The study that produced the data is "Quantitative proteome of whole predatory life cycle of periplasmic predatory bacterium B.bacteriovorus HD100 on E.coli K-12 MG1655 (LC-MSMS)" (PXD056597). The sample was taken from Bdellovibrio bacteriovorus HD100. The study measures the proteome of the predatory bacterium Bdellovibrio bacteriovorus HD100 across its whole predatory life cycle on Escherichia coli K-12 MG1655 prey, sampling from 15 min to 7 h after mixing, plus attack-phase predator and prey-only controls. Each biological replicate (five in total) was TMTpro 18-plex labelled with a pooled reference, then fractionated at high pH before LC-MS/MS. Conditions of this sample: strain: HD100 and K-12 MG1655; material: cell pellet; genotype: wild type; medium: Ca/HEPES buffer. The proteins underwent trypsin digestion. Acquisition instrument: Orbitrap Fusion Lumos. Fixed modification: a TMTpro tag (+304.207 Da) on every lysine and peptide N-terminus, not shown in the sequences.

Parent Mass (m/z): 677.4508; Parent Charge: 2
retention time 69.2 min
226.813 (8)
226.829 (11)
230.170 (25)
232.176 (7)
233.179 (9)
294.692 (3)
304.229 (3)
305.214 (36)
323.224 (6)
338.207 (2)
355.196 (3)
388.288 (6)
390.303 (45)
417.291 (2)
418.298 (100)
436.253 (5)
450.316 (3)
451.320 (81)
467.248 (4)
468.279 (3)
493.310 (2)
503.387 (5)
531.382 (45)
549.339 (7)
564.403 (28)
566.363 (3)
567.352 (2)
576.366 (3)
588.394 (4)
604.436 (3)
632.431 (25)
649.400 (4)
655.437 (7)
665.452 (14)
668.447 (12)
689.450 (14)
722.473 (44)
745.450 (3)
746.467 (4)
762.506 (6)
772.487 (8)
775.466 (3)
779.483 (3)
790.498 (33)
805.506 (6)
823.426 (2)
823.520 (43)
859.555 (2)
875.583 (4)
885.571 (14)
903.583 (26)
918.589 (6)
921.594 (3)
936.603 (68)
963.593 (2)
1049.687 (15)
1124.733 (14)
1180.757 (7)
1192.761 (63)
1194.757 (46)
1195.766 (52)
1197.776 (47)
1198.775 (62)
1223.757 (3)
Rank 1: ILTGTIK - very strong
Molecular formula: C50[13C]14H114N10[15N]4O16
Theoretical neutral mass: 1352.8888 Da
Precursor mass error: -1.3 ppm
Backbone bonds with an ion: 6 of 6
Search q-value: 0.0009
From protein: Ribonuclease R (vacB, Q6MQN7)
Residues: 6-12
Organism: Bdellovibrio bacteriovorus
Precursor neutral mass: 1352.887 Da
Assignments:
305.214 tag ion
390.303 a1
418.298 b1
451.320 y1
503.387 a2
531.382 b2
564.403 y2
604.436 a3
632.431 b3
665.452 y3
668.447 prec-H2O++
689.450 b4
722.473 y4
762.506 a5
772.487 b5-H2O
790.498 b5
805.506 y5-H2O
823.520 y5
875.583 a6
885.571 b6-H2O
903.583 b6
918.589 y6-H2O
936.603 y6